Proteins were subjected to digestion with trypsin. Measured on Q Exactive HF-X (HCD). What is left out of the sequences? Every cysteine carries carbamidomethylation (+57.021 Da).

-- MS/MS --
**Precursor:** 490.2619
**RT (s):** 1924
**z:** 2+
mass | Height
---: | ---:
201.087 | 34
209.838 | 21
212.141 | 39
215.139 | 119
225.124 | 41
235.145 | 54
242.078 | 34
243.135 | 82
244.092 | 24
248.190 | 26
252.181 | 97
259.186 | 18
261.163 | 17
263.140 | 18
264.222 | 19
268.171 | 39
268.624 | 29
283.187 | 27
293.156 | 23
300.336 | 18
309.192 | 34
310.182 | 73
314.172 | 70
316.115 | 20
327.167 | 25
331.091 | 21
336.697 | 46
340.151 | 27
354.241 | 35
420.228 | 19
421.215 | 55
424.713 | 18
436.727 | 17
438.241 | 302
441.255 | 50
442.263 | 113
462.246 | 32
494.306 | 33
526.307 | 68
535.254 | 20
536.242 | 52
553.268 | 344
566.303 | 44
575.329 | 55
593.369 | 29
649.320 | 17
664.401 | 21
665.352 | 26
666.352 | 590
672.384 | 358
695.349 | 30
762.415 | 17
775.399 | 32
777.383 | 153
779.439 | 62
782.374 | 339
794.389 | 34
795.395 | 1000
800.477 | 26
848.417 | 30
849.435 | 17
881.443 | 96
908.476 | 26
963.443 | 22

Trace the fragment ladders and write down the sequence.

Given a precursor m/z of 490.2619 and a charge of 2+, the neutral mass equals 978.509 Da.

Starting from water plus a proton (19.018), the y series reads from the C-terminus:
y2 310.182: +291.164 = a mass that would fit K + Y
y3 438.241: +128.059 = Q
y4 553.268: +115.027 = D
y5 666.352: +113.084 = L/I
y6 795.395: +129.043 = E
y7 908.476: +113.081 = L/I
The gap from the last y ion to the whole peptide (MH+) is 71.04, which corresponds to A

Partial sequence: ALELDQ<gap 291.164>. Leu and Ile weigh the same, so both are written L.

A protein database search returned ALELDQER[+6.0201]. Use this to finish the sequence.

Gap 291.164 -> ER[+6.0201] (291.164)
The whole peptide comes to 978.508 Da, against 978.509 measured.

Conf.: confident
Assignments: 310.18 (y2), 438.24 (y3), 553.27 (y4), 666.35 (y5), 795.40 (y6), 908.48 (y7), 314.17 (b3), 293.16 (y2-NH3), 420.23 (y3-H2O), 421.22 (y3-NH3), 535.25 (y4-H2O), 536.24 (y4-NH3), 268.62 (y4-NH3^2+), 649.32 (y5-NH3), 777.38 (y6-H2O), 215.14 (internal LE-CO), 225.12 (internal LE-H2O), 243.14 (internal LE), 244.09 (internal DQ)